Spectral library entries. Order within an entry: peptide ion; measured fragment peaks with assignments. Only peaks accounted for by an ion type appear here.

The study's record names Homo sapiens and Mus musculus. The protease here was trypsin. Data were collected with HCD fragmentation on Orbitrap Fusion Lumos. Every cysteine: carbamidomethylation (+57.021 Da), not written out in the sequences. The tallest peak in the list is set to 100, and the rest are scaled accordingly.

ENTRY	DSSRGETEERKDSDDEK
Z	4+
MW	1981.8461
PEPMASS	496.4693
     Mass Abundance       ion
  147.113        13        y1
  175.071        44        a2
  203.066        13        b2
  258.145        45     y2-18
  276.156        48        y2
  374.508         9    y9(3+)
  391.183        10        y3
  430.204         5 internal-SRGE
  451.204        11   y11(3+)
  467.712         9   y16(4+)
  467.962         6 y16(4+) isotope
  491.966        15 precursor-18(4+)
  492.217        17 precursor-17(4+)
  531.564         9   b14(3+)
  561.257        23    y9(2+)
  569.907        34   b15(3+)
  593.241        11        y5
  594.269       100   y15(3+)
  612.921         5   b16(3+)
  616.773         5 y10-18(2+)
  623.280        57   y16(3+)
  625.778        21   y10(2+)
  632.263        18        b6
  638.300         7   b11(2+)
  676.302        24   y11(2+)
  695.813         9   b12(2+)
  730.324         5 b13-18(2+)
  733.310         5        b7
  739.328         6   b13(2+)
  787.838         5 b14-18(2+)
  796.842        21   b14(2+)
  862.353         6        b8
Assignment confidence: 0.99

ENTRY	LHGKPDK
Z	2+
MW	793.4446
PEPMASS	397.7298
     Mass Abundance       ion
  147.113        17        y1
  186.124         6 internal-GK
  195.088         6 internal-HG
  213.087         2 internal-PD
  223.156        22        a2
  244.130         2     y2-18
  251.151        56        b2
  262.140         4        y2
  283.177         1 internal-GKP
  308.172         4        b3
  316.164         2 b6-17(2+)
  323.181        13 internal-HGK
  324.677         2    b6(2+)
  332.183        38 y6-18(2+)
  341.188       100    y6(2+)
  359.193        54        y3
  388.725         7 precursor-18(2+)
  418.255         1     b4-18
  436.267         5        b4
  487.288         4        y4
  526.299        11     y5-18
  544.309        63        y5
  631.321         3     b6-17
  648.347         5        b6
  663.359         2     y6-18
  681.368        15        y6
Assignment confidence: 0.99